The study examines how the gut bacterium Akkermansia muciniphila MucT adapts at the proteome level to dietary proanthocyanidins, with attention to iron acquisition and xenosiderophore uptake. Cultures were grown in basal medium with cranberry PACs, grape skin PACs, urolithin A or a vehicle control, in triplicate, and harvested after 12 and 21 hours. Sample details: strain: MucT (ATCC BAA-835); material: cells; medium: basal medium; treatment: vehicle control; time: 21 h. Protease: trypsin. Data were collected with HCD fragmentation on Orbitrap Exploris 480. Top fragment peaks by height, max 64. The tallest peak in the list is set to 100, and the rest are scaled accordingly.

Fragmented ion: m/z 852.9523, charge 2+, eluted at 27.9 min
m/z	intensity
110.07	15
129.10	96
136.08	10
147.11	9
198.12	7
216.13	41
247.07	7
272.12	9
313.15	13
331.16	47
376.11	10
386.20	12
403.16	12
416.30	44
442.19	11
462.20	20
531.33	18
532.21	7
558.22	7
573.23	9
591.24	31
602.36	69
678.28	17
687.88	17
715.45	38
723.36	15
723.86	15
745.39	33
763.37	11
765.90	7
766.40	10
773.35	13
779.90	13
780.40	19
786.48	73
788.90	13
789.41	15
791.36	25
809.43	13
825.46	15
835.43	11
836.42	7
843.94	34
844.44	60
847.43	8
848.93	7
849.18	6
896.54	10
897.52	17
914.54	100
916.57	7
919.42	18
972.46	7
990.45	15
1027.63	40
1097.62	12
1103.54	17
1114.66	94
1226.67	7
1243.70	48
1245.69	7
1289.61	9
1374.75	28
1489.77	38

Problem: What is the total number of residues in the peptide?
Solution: 15 residues long.

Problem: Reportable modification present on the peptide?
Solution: No, none.

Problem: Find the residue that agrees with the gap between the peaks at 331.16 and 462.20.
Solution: The gap comes to 131.04. The residue that fits is methionine (M), residue mass 131.04.

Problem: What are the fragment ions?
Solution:
147.11 → y1
416.30 → y3
531.33 → y4
602.36 → y5
715.45 → y6
786.48 → y7
914.54 → y8
1027.63 → y9
1114.66 → y10
1243.70 → y11
1374.75 → y12
687.88 → y12²⁺
1489.77 → y13
745.39 → y13²⁺
809.43 → y14²⁺
216.13 → b2
331.16 → b3
462.20 → b4
591.24 → b5
678.28 → b6
791.36 → b7
919.42 → b8
990.45 → b9
1103.54 → b10
1289.61 → b12
723.36 → b13²⁺
779.90 → b14²⁺
129.10 → y1-H2O
897.52 → y8-NH3
1226.67 → y11-NH3
198.12 → b2-H2O
313.15 → b3-H2O
573.23 → b5-H2O
773.35 → b7-H2O
763.37 → a7
843.94 → parent-H2O²⁺
844.44 → parent-NH3²⁺
247.07 → DM internal
376.11 → DME internal
723.86 → b13²⁺ isotope
780.40 → b14²⁺ isotope

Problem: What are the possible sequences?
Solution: SKDMESIQAIADRIK, 0.99